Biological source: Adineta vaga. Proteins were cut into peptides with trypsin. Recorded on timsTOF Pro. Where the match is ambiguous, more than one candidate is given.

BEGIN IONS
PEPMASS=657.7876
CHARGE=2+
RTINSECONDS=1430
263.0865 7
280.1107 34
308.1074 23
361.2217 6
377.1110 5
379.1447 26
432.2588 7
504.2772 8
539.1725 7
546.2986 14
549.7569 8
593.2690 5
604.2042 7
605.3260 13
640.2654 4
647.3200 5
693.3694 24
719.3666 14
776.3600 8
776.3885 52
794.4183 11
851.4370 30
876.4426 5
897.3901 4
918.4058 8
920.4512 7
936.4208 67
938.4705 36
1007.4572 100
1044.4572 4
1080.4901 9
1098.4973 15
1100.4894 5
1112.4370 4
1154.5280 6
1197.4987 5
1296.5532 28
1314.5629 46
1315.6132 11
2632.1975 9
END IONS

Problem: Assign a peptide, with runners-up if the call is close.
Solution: C(cam)FAC(cam)GNTSEIR - 0.99

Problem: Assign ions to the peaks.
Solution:
y4	504.2772
y5	605.3260
y6	719.3666
y7	776.3885
y8	936.4208
y9	1007.4572
y10	1154.5280
b2	308.1074
b3	379.1447
b4	539.1725
y8-H2O	918.4058
a2	280.1107
precursor	1314.5629

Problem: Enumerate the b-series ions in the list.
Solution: b2, b3 and b4.

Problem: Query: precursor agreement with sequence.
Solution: The theoretical m/z is 657.7819, which gives an error of +8.7 ppm.